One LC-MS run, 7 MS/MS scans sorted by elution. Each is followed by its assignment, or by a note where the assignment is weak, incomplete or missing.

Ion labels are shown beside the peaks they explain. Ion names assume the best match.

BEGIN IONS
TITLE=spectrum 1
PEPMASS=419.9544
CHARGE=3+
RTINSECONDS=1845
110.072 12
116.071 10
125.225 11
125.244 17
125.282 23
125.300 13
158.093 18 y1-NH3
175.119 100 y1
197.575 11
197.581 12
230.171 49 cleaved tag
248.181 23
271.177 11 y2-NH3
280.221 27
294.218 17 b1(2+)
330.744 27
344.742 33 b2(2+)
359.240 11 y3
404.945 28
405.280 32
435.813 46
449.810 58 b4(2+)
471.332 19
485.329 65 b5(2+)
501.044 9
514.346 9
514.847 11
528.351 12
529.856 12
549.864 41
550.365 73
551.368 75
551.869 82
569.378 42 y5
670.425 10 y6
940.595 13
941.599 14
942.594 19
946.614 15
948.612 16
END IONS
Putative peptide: (+229.16)-K(+229.16)TPIAIR via the M+1 peak
How sure: near certain, 98%
Mods: a TMT 6/10/11-plex tag on the N-terminus and a TMT 6/10/11-plex tag on K1
Elemental formula: C52[13C]8H107N13[15N]2O13
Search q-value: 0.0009

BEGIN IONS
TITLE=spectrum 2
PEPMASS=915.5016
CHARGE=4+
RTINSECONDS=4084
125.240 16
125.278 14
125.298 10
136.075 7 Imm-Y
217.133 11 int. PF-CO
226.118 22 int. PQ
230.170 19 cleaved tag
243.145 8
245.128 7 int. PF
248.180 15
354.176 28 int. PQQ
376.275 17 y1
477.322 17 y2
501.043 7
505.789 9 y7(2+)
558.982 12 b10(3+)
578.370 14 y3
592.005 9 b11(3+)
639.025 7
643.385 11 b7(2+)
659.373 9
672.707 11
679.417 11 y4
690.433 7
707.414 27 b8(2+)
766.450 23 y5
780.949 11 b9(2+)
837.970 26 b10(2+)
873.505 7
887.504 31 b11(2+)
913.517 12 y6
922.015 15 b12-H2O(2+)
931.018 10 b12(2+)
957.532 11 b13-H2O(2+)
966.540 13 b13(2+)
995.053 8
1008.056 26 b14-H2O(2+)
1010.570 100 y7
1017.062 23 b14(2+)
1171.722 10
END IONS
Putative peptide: (+229.16)-K(+229.16)FLAETHQFNVSATPQQYVPFSTTTK(+229.16) via the M+1 peak
How sure: very likely, 90%
Mods: a TMT 6/10/11-plex tag on the N-terminus, a TMT 6/10/11-plex tag on K1 and a TMT 6/10/11-plex tag on K26
Elemental formula: C160[13C]12H264N37[15N]3O47
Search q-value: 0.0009
From protein: NADH dehydrogenase [ubiquinone] 1 alpha subcomplex subunit 12 (ndufa12, A0A8C4ZJ61)
Organism: Gadus morhua

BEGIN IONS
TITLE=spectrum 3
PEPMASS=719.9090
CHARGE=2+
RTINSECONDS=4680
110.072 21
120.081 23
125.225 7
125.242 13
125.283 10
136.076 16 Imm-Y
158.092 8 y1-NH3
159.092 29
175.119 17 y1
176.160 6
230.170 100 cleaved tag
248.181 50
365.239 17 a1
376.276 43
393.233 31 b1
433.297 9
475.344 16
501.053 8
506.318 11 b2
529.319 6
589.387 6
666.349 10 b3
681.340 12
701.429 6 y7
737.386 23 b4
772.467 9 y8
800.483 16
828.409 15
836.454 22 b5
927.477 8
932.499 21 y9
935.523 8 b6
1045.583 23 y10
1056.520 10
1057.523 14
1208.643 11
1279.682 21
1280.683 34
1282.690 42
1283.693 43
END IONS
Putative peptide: (+229.16)-YLC(+57.02)AVVSALGR via the M+1 peak
How sure: near certain, 99%
Mods: a TMT 6/10/11-plex tag on the N-terminus and carbamidomethylation on C3
Elemental formula: C61[13C]4H109N16[15N]O17S
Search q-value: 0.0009
From protein: Hemoglobin subunit beta-1 (hbb1, P84610)
Organism: Gadus morhua

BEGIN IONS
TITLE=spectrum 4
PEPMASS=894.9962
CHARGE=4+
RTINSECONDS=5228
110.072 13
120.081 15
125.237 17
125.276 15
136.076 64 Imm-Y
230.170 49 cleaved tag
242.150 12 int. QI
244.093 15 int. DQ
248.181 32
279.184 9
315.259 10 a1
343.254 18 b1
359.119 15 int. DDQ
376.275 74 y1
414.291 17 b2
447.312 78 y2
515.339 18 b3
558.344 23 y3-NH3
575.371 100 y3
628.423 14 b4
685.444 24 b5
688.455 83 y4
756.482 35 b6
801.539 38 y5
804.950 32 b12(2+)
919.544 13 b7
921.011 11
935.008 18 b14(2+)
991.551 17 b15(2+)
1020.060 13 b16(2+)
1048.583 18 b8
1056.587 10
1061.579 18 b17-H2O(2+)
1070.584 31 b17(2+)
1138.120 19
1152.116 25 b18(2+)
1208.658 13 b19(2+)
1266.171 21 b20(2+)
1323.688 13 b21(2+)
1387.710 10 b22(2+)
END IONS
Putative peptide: (+229.16)-LATLGAYEQYLRPYIGTYLDDQIIQAK(+229.16) via the M+2 peak
How sure: near certain, 99%
Mods: a TMT 6/10/11-plex tag on the N-terminus and a TMT 6/10/11-plex tag on K27
Elemental formula: C160[13C]8H262N36[15N]2O47
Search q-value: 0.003
From protein: Apolipoprotein A-II (apoa2, A0A8C5A7M9)
Organism: Gadus morhua

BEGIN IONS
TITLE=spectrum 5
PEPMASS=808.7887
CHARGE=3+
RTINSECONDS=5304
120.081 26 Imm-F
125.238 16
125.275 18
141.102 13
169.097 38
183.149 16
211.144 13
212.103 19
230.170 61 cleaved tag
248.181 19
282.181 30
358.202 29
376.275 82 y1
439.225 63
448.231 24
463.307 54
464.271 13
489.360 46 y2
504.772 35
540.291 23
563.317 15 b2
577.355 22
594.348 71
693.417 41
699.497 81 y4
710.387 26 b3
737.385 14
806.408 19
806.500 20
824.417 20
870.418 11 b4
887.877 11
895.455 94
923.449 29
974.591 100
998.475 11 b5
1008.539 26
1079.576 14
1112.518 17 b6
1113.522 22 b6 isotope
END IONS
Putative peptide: (+229.16)-WFFC(+57.02)QNLGTQ(+0.98)LVPIIK(+229.16) via the M+1 peak
How sure: likely, 75%
Runners-up: (+229.16)-WFFC(+57.02)QNLGTQLVPIIK(+229.16) via the M+2 peak, long shot, 10%; (+229.16)-WFFC(+57.02)QN(+0.98)LGTQLVPIIK(+229.16) via the M+1 peak, long shot, 5%
Deamidation and a 13C precursor both add about 1 Da.
From protein: 3-hydroxyanthranilate 3,4-dioxygenase (HAAO, A0A8C5FWD2)
Organism: Gadus morhua

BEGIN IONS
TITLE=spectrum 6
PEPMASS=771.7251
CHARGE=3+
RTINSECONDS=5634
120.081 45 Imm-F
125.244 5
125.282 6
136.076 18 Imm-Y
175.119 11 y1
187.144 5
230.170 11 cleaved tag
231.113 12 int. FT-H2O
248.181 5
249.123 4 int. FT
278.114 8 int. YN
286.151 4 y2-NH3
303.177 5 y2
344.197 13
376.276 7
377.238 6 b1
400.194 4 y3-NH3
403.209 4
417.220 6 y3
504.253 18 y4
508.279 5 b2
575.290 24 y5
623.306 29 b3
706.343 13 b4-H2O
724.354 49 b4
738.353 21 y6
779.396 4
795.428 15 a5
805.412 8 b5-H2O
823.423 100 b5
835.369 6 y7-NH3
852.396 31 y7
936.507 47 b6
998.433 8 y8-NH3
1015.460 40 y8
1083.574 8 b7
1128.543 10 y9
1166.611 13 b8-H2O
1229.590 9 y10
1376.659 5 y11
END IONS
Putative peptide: (+229.16)-FMDTVIFTLYNYASNQR via the M+1 peak
How sure: near certain, 99%
Mods: a TMT 6/10/11-plex tag on the N-terminus
Elemental formula: C103[13C]4H159N24[15N]O30S
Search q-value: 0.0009
From protein: IQ motif containing GTPase activating protein 2 (IQGAP2, A0A8C5AXI6)
Organism: Gadus morhua

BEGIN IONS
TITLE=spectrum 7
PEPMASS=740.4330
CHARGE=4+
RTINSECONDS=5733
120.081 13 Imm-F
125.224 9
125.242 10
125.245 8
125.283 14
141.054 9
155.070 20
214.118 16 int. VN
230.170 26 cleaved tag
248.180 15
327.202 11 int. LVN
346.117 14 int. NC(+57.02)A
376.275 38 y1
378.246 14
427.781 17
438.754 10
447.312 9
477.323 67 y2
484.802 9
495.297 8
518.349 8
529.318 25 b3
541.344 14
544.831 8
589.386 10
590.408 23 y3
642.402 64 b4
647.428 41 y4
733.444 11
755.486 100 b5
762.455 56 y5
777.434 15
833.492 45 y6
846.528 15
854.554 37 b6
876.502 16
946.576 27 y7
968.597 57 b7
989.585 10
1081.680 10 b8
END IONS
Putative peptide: (+229.16)-VEAILVNIFGGIVNC(+57.02)AIIAN(+0.98)GITK(+229.16)
How sure: near certain, 99%
Mods: a TMT 6/10/11-plex tag on the N-terminus, carbamidomethylation on C15, deamidation on N20 and a TMT 6/10/11-plex tag on K24
Elemental formula: C129[13C]8H230N30[15N]2O37S
Precursor mass error: -0.0 ppm
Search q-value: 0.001
From protein: Succinate--CoA ligase [GDP-forming] subunit beta, mitochondrial (SUCLG2, A0A8C5FT62)
Organism: Gadus morhua

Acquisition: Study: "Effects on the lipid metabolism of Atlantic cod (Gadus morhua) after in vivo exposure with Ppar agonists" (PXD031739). Origin (species): Gadus morhua. Experimental condition: material: liver. enzyme=trypsin. Fragment spectra were generated by HCD and measured on Q Exactive.